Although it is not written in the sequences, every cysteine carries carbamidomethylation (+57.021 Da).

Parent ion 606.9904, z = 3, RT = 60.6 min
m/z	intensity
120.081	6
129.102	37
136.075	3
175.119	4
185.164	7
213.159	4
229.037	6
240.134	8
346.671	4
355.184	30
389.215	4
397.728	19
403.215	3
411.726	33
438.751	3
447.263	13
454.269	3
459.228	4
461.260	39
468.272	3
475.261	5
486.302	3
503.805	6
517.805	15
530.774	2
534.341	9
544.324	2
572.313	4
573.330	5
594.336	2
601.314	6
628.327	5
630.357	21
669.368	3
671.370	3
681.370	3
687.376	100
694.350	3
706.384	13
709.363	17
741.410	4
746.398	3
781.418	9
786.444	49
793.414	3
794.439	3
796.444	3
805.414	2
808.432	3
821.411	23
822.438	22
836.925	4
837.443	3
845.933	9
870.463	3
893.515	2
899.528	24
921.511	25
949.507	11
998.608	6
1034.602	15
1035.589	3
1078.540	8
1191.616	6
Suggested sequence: KEAEGLLEKDGDFLVR (0.99)
PTMs: none | Error: -1.6 ppm | Intensity explained: 19% | Cleavages seen: 10 of 15 | Order not fixed by the main ion series: A3-E4, G5-L6, G11-D12, F13-V15
Interpreted peaks: 175.119 [y1], 534.341 [y4], 706.384 [y6], 821.411 [y7], 949.507 [y8], 475.261 [y8++], 1078.540 [y9], 1191.616 [y10], 681.370 [y12++], 781.418 [y14++], 845.933 [y15++], 628.327 [b6], 741.410 [b7], 870.463 [b8], 530.774 [y9-H2O++], 836.925 [y15-H2O++], 240.134 [b2-H2O], 601.314 [prec-NH3+++], 120.081 [F immonium]
Another precursor seems to contribute: KSQIHDIVLVGGSTRIP (3+, m/z 607.35): 486.302 [y4], 573.330 [y5], 594.336 [b5], 630.357 [y6], 687.376 [y7], 709.363 [b6], 786.444 [y8], 822.438 [b7], 899.528 [y9], 921.511 [b8], 1034.602 [b9]

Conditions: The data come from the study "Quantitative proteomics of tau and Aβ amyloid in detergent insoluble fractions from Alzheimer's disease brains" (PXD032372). Organism(s): Homo sapiens. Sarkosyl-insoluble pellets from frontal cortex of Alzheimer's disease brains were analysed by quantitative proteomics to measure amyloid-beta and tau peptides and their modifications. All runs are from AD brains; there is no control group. Sample conditions: material: frontal cortex; clinical group: Alzheimer's disease. Proteolytic enzyme: Lys-N. The instrument in this experiment was Orbitrap Eclipse; ions were fragmented by HCD.